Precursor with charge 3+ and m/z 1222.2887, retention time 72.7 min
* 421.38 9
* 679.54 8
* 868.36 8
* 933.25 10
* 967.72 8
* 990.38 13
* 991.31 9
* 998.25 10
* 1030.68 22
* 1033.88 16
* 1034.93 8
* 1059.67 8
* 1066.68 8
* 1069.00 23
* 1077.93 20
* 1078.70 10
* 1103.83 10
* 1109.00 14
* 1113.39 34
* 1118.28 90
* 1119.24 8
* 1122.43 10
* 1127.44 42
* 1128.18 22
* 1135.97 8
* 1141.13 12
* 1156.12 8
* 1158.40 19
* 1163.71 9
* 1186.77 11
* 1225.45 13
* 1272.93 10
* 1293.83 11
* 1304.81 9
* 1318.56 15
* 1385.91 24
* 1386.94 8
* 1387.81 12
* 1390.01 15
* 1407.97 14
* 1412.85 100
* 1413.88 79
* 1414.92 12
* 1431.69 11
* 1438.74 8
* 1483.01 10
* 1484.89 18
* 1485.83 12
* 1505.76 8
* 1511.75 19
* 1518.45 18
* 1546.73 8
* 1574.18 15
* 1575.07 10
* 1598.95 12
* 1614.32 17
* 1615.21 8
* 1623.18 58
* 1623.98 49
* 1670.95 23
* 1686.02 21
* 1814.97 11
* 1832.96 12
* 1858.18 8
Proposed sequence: LGIHPLSC[Propionamide]HGWIVGEHGDSSVPVWSGVNVAGVSLK
Confidence in the match: 0.35
Other possibilities: nothing close
Fragment matches: b4+ at 421.38, b17++ at 933.25, y20++ at 998.25, y11+ at 1030.68, b20++ at 1077.93, b21-H2O++ at 1118.28, b21++ at 1127.44, y32+++ at 1128.18, b23++ at 1225.45, b24++ or y26++ at 1318.56, b12+ at 1385.91, b12+ iso1 at 1386.94, y14+ at 1412.85, y14+ iso1 at 1413.88, b13+ at 1484.89, b13+ iso1 at 1485.83, b29++ at 1546.73, y30++ at 1574.18, y16+ at 1598.95, y31++ at 1623.18, b15+ at 1670.95, y17+ at 1686.02, y19+ at 1858.18

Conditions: The sample comes from Gallus gallus. Sample details: material: spermatozoa. Enzymatic digestion was performed using trypsin. Spectra were acquired on LTQ Orbitrap Velos. The fragment scans are low resolution (about ±0.5 m/z).